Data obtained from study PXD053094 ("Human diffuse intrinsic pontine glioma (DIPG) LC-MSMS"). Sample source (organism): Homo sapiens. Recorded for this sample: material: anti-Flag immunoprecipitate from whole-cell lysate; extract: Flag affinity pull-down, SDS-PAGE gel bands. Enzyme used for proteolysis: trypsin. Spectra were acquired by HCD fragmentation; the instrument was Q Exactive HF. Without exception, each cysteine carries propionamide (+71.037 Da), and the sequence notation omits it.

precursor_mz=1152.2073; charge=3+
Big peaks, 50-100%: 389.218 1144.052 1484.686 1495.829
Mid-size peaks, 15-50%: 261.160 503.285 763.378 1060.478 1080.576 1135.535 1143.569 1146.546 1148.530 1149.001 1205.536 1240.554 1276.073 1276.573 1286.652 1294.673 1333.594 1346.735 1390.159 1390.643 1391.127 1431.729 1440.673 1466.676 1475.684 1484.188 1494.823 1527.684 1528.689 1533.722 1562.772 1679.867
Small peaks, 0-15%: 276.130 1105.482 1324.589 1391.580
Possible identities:
#1 LFQVSTLDAALSGTLSGVEGFTSQEDQEMLSR and a calcium ion in place of two protons (+37.947 Da), position not fixed by the fragments: tentative
Measured neutral mass: 3453.600 Da
Peak assignments:
b2 261.160
b3 389.218
y6 763.378
precursor-NH3+++ 1146.546
y23++ 1240.554
y24++ 1276.073
y24++ isotope 1276.573
b13-NH3 1286.652
y25-H2O++ 1324.589
y25++ 1333.594
y27++ 1440.673
y28++ 1484.188
y28++ isotope 1484.686
y13 1527.684
y13 isotope 1528.689
y29++ 1533.722